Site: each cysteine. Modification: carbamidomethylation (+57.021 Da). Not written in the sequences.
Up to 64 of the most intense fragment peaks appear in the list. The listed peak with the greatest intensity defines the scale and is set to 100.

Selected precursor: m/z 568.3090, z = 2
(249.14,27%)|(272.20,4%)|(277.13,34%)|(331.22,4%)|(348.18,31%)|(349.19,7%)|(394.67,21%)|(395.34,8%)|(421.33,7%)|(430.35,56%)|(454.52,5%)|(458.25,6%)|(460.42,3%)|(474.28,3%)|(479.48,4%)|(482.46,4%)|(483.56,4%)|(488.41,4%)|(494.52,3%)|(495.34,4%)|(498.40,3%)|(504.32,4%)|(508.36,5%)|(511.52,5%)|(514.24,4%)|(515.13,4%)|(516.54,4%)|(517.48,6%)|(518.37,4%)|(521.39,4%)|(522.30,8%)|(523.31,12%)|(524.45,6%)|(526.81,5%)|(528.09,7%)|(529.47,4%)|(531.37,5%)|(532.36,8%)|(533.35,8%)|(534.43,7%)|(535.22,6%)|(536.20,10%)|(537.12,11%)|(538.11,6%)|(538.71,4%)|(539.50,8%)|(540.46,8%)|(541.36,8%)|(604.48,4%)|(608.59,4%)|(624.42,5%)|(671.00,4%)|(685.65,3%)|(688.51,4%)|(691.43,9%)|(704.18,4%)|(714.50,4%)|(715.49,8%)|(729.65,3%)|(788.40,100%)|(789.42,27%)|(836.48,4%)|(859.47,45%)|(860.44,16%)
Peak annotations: 331.22 y(3) | 691.43 y(7) | 788.40 y(8) | 394.67 y(8)++ | 859.47 y(9) | 277.13 b(2) | 348.18 b(3) | 532.36 b(5) | 514.24 b(5)-H2O | 249.14 a(2) | 504.32 a(5) | 430.35 y(4) or y(9)++ | 789.42 y(8) M+1 | 860.44 y(9) M+1
Peptide: LYAPSSSVGVR
Confidence: secure
Lower-ranked matches: nothing close
Modified residues: none | Chemical formula: C50H82N14O16 | Monoisotopic mass: 1134.6033 Da | Precursor error: +0.1 ppm | Intensity explained: 59% | Bonds covered: 5 of 10 | Protein: Uncharacterized protein (TCDM_10151, V5D424) | Observed mass: 1134.603 Da | Residues the ladder does not order: L1-Y2, S6-V8, G9-R11

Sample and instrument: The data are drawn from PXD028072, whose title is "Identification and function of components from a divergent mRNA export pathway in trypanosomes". Derived from Trypanosoma cruzi Dm28c. Affinity-purified proteins were run into 4–12% NuPAGE gel, silver-stained, excised and digested in-gel with trypsin; peptides were analysed by nano LC-MS/MS on C18 with an Orbitrap (data-dependent CID). The sample: strain: Dm28c; genotype: wild type. The protease here was trypsin. Note that the instrument was LTQ Orbitrap XL ETD. Fragments were measured at unit resolution, so match them within 0.5 m/z.